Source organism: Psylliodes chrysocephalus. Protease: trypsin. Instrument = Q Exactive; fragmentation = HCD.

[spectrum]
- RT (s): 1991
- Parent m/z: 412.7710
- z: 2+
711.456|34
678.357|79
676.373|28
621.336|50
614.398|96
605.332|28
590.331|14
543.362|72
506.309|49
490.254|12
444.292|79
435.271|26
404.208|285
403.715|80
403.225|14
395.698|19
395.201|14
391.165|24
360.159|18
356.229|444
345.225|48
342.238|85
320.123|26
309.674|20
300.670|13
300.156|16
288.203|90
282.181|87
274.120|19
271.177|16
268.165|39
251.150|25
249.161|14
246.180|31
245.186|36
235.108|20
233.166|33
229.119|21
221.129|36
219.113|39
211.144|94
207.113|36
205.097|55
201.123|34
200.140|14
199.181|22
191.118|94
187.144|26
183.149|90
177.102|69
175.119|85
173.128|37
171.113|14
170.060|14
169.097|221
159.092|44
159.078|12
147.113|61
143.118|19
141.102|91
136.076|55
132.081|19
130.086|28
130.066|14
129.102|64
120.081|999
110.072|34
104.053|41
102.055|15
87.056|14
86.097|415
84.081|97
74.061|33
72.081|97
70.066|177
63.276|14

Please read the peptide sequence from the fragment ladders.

The precursor, m/z 412.7710 with charge state 2+, has neutral mass 823.527 Da.

y fragments, read from the C-terminus, starting with one water and one proton (19.018):
y1 175.119: +156.101 = R
y2 288.203: +113.084 = L/I
y3 345.225: +57.022 = G
y4 444.292: +99.067 = V
y5 543.362: +99.070 = V
y6 614.398: +71.036 = A
y7 711.456: +97.058 = P
Step from the final y ion to the whole peptide (MH+): 113.08 = L/I

b series (read from the N-terminus; start 1.007, a proton):
b2 211.144: +210.137 = possibly L/I + P (order not shown)
b3 282.181: +71.037 = A

Matched peptide: LPAVVGIR. Calculated mass: 823.528 Da. The steps do not tell L from I, so the letters chosen there are not shown by the ladders.

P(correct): 0.99
Fragment assignments:
175.119: y1
288.203: y2
345.225: y3
444.292: y4
543.362: y5
614.398: y6
711.456: y7
356.229: y7++
211.144: b2
282.181: b3
271.177: y2-NH3
183.149: a2
268.165: int PAV
70.066: imm P
72.081: imm V
86.097: imm L/I